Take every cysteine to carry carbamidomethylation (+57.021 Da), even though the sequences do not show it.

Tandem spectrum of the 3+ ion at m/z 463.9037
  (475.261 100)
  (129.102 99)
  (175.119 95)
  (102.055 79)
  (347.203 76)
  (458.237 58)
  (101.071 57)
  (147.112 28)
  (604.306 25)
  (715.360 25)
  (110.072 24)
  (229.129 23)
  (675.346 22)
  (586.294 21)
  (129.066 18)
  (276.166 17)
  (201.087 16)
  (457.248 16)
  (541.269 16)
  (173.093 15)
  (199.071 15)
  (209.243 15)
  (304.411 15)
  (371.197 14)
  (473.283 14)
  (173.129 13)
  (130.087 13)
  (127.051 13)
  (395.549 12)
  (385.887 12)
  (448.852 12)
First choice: KQELSEAEQATR
Confidence: near certain, 99%
Modified residues: none
Chemical formula: C56H96N18O23
Precursor error: -0.2 ppm
Matched intensity: 60%
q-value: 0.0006
Organism: Homo sapiens
Measured neutral mass: 1388.689 Da
Residues the ladder does not order: K1-E6
Annotation: Q immonium at 101.071; E immonium at 102.055; internal AT at 173.093; y1 at 175.119; internal EA at 201.087; y4-18^2+ at 229.129; y2 at 276.166; y3 at 347.203; y4-18 at 457.248; y4 at 475.261; y5-18 at 586.294; y5 at 604.306; y6 at 675.346; b6 at 715.360

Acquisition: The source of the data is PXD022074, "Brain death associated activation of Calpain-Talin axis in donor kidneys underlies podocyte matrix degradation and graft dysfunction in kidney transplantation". Sample origin: Homo sapiens. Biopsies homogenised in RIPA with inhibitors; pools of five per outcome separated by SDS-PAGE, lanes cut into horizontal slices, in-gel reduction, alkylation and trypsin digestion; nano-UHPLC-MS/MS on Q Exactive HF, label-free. The peptides come from proteins digested with trypsin. These spectra were measured on Q Exactive HF.